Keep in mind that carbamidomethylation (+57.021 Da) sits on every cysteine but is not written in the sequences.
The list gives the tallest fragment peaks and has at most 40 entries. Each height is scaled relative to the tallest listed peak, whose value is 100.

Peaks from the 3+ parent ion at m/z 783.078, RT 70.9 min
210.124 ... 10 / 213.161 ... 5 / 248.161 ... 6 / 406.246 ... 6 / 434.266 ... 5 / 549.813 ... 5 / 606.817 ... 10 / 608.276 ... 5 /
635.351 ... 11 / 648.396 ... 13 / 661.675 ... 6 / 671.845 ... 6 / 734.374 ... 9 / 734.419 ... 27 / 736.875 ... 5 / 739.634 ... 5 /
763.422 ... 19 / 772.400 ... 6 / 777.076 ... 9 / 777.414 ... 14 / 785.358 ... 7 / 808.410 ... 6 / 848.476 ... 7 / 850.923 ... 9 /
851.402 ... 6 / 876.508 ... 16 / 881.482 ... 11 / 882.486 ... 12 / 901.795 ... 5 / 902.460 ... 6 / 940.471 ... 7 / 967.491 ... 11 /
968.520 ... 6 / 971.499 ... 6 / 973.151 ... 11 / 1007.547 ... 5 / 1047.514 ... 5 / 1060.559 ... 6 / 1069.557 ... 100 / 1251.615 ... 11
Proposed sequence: no confident match

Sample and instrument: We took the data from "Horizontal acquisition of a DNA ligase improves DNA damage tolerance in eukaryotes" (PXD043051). The sample was obtained from Adineta vaga. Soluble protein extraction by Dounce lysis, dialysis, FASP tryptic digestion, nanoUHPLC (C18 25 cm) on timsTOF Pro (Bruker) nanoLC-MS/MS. Experimental condition: material: whole animal soluble protein extract. Proteins were cut into peptides with trypsin. Analysis was carried out on timsTOF Pro.